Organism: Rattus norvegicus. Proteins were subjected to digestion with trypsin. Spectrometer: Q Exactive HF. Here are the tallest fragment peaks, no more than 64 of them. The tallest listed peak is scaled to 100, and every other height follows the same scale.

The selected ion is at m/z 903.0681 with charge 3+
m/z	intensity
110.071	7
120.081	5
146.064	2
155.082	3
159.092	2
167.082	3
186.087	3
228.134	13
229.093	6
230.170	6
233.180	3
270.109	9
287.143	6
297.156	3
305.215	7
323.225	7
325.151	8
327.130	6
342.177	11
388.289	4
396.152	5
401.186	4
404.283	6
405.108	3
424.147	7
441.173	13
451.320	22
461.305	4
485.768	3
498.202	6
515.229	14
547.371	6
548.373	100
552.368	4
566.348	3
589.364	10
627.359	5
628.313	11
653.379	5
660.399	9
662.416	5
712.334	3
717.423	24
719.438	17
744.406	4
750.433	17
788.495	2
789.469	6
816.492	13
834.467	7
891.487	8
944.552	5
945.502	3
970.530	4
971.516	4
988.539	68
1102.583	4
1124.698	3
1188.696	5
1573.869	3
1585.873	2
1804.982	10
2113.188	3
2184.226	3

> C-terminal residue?
K, that is, lysine.

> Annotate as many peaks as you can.
146.064 = a1 | 155.082 = internal PG | 186.087 = internal AN | 228.134 = internal LN | 229.093 = internal NN | 270.109 = internal PGD | 287.143 = b2 | 305.215 = whole tag | 327.130 = internal PGDG | 342.177 = internal LNN | 401.186 = b3 | 405.108 = internal DC(+57.02)E | 441.173 = internal PGDGN | 451.320 = y1 | 485.768 = y7-H2O++ | 498.202 = b4-NH3 | 515.229 = b4 | 548.373 = y2 | 628.313 = b5 | 662.416 = y3 | 712.334 = b6-NH3 | 719.438 = y4 | 834.467 = y5 | 891.487 = y6 | 970.530 = y7-H2O | 971.516 = y7-NH3 | 988.539 = y7 | 1102.583 = y8

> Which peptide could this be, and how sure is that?
(+42.01)-MLNNLTDC(+57.02)EDGDGGANPGDGNPK(+304.21)
Certainty: confident, 99%

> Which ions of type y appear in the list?
y1, y2, y3, y4, y5, y6, y7 and y8.